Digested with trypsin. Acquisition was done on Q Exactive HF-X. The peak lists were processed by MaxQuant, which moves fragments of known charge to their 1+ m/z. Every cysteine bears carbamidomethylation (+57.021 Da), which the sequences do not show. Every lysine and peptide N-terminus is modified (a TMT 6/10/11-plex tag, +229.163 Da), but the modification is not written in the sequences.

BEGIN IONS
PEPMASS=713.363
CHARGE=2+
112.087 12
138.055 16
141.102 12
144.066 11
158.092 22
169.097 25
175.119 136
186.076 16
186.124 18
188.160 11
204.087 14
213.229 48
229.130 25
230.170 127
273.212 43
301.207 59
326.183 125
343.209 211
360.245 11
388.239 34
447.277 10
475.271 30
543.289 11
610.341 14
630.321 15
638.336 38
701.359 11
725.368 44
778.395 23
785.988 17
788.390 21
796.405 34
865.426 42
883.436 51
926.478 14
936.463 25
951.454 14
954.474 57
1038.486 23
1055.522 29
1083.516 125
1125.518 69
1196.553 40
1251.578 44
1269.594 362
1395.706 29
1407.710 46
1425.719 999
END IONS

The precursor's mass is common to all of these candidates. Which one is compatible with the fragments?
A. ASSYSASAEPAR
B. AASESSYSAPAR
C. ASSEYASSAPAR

Which one? A, ASSYSASAEPAR.

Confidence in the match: high, 99%
Ions assigned: immonium R-NH3 112.087 | int(PA-CO) 141.102 | y1-NH3 158.092 | int(PA) 169.097 | y1 175.119 | y2-NH3 229.130 | tag ion 230.170 | a1 273.212 | b1 301.207 | y3-NH3 326.183 | y3 343.209 | a2 360.245 | b2 388.239 | a3 447.277 | b3 475.271 | y5 543.289 | a4 610.341 | y6 630.321 | b4 638.336 | y7 701.359 | b5 725.368 | b6-H2O 778.395 | y8 788.390 | b6 796.405 | b7-H2O 865.426 | b7 883.436 | a8 926.478 | b8-H2O 936.463 | y9 951.454 | b8 954.474 | y10 1038.486 | a9 1055.522 | b9 1083.516 | y11 1125.518 | prec 1425.719